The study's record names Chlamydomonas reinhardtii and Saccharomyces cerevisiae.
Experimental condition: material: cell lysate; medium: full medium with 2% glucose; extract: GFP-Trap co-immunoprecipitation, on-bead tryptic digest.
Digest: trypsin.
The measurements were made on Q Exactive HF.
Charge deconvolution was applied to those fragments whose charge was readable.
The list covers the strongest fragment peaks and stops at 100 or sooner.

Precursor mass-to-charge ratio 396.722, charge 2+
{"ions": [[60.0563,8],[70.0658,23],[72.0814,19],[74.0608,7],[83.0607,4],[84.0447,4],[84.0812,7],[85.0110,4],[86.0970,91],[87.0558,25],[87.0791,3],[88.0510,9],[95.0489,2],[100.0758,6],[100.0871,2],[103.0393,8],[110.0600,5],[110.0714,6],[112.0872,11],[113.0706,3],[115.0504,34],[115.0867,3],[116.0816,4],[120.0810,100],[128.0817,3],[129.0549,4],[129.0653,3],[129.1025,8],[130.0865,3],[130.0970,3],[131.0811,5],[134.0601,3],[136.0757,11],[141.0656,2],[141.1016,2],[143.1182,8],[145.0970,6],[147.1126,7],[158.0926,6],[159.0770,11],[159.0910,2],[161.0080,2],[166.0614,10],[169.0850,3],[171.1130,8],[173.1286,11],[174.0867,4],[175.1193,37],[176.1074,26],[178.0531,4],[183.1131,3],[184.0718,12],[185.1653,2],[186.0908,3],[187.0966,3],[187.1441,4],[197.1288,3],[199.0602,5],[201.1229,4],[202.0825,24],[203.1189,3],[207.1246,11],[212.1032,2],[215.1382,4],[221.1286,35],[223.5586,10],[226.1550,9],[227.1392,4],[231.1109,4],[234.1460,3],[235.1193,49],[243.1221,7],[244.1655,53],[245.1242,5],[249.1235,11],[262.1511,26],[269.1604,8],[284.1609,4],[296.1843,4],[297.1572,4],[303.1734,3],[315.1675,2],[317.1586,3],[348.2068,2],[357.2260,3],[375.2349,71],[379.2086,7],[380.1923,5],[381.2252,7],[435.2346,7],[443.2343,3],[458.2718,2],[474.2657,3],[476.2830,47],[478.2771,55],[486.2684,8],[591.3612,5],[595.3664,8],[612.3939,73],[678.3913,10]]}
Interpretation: (carb)-ASLPHPK, probability 80%
Measured neutral mass: 791.429 Da
Fragment matches: Imm-L/I 86.10 | y4 478.28 | y2 244.17 | b1 115.05 | a1 87.06 | b2 202.08 | Imm-P 70.07 | b2-H2O 184.07 | y6 678.39 | y2-H2O 226.16 | y1-H2O 129.10 | y1 147.11 | Imm-K-NH3 84.08 | int. SLPH 435.23 | y3 381.23 | Imm-H 110.07 | y5 591.36 | y2-NH3 227.14 | y5++ 296.18 | b3-H2O 297.16 | a2 174.09 | y1-NH3 130.09 | b3 315.17